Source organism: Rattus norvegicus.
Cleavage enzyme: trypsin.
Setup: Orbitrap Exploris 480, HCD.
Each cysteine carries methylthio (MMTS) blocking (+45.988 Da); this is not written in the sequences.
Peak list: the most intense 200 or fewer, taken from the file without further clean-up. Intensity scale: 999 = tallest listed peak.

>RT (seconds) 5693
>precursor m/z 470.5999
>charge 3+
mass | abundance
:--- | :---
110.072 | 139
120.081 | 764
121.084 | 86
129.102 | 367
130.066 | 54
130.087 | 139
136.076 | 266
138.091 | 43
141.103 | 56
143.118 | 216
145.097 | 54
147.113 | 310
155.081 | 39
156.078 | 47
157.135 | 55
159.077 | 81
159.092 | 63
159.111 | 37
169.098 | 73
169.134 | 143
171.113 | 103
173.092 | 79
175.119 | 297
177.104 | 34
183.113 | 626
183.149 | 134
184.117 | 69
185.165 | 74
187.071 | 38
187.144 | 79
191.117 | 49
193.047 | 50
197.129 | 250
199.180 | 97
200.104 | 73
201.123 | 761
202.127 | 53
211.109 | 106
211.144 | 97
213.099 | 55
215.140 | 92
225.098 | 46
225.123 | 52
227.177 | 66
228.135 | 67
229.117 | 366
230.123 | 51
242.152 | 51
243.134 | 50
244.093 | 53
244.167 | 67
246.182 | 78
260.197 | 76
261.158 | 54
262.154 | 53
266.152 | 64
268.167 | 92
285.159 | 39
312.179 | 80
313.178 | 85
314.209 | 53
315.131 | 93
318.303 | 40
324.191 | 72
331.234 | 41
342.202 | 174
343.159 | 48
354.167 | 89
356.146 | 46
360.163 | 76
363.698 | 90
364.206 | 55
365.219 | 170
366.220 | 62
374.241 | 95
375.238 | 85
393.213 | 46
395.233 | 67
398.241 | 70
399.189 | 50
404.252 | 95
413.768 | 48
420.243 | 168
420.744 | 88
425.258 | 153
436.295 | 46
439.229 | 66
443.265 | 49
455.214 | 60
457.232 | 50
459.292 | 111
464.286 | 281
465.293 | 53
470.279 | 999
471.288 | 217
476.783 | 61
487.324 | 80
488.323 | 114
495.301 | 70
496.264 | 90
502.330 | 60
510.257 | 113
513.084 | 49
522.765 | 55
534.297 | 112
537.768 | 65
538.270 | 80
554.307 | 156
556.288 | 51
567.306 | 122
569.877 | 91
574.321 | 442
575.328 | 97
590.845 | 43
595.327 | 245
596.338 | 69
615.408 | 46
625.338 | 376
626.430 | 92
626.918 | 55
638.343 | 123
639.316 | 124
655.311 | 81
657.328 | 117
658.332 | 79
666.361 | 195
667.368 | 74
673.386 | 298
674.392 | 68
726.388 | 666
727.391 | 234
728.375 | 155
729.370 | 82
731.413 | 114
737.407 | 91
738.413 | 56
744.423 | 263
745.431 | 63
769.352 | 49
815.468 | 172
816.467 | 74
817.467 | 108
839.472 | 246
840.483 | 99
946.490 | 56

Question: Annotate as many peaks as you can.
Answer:
ion	m/z
y1 +K	147.113
y2 +L	260.197
y3 +A	331.234
y4 +Q	459.292
y5 +D	574.321
y6 +V	673.386
y7 +A	744.423
y8 +A	815.468
y9 +M	946.490
b2 +VP	197.129
b4 +PA	365.219
b5 +V	464.286
b6 +M	595.327
b7 +A	666.361
b8 +A	737.407
y1-18	129.102
y1-17	130.087
y3-17	314.209
y7-17^2+	364.206
a2	169.134
a5	436.295
internal AAV	242.152
internal PPA	266.152
internal PAV	268.167
internal DQA	315.131
internal VDQ	343.159
b4 M+1	366.220
b5 M+1	465.293
y5 M+1	575.328
b7 M+1	667.368
y6 M+1	674.392
b8 M+1	738.413
y7 M+1	745.431
y8 M+1	816.467

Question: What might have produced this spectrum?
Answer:
* VPPAVMAAVDQALK, almost certain
Probably co-isolated: EVLDILTAELHR/3 at m/z 470.26, with y1 175.119, b2 229.117, y2 312.179, b3 342.202, b4 457.232, y4 554.307, y5 625.338, y6 726.388, y7 839.472